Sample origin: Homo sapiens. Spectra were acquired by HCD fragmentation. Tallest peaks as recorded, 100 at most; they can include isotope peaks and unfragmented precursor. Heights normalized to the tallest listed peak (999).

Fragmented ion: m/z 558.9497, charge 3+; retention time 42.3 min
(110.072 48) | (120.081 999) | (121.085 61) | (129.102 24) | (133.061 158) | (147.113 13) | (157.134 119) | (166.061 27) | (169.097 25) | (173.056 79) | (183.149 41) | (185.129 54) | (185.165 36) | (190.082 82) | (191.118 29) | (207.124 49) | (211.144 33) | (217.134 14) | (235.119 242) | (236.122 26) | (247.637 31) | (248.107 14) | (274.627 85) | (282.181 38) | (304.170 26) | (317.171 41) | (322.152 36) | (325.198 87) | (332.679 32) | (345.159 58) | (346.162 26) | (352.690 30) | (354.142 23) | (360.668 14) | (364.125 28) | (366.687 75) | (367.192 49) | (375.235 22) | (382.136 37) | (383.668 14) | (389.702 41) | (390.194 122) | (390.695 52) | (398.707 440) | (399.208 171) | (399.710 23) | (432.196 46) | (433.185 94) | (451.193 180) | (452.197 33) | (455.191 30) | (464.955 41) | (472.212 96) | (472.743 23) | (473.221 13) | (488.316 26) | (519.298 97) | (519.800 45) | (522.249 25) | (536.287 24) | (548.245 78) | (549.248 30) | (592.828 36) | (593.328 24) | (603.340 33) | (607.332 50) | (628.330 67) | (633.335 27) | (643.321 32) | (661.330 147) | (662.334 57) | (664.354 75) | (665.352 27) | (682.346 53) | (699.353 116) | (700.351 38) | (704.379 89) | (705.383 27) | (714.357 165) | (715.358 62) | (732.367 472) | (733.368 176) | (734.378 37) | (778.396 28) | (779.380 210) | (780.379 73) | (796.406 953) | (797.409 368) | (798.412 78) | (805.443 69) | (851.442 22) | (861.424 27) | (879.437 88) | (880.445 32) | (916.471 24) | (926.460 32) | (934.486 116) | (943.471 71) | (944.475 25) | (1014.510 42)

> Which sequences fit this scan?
{"PHSEPLAFPARPGGAGN": 0.99}

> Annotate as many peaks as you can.
133.061 (y1+), 190.082 (y2+), 472.212 (y6+), 699.353 (y8+), 796.406 (y9+), 398.707 (y9++), 943.471 (y10+), 1014.510 (y11+), 235.119 (b2+), 322.152 (b3+), 451.193 (b4+), 548.245 (b5+), 274.627 (b5++), 661.330 (b6+), 732.367 (b7+), 366.687 (b7++), 879.437 (b8+), 173.056 (y2-NH3+), 455.191 (y6-NH3+), 779.380 (y9-NH3+), 390.194 (y9-NH3++), 433.185 (b4-H2O+), 643.321 (b6-H2O+), 714.357 (b7-H2O+), 861.424 (b8-H2O+), 207.124 (a2+), 633.335 (a6+), 851.442 (a8+), 157.134 (int LA-CO), 169.097 (int PA), 183.149 (int PL-CO), 185.129 (int LA), 211.144 (int PL), 282.181 (int PLA), 325.198 (int PAR), 354.142 (int HSE), 110.072 (immonium H), 120.081 (immonium F), 121.085 (immonium F isotope), 236.122 (b2+ isotope), 367.192 (b7++ isotope), 390.695 (y9-NH3++ isotope), 399.208 (y9++ isotope), 399.710 (y9++ 2nd isotope), 452.197 (b4+ isotope), 549.248 (b5+ isotope), 662.334 (b6+ isotope), 700.351 (y8+ isotope), 715.358 (b7-H2O+ isotope), 733.368 (b7+ isotope), 734.378 (b7+ 2nd isotope), 780.379 (y9-NH3+ isotope), 797.409 (y9+ isotope), 798.412 (y9+ 2nd isotope), 880.445 (b8+ isotope), 944.475 (y10+ isotope)

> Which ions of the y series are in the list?
y1, y2, y6, y8, y9, y10 and y11.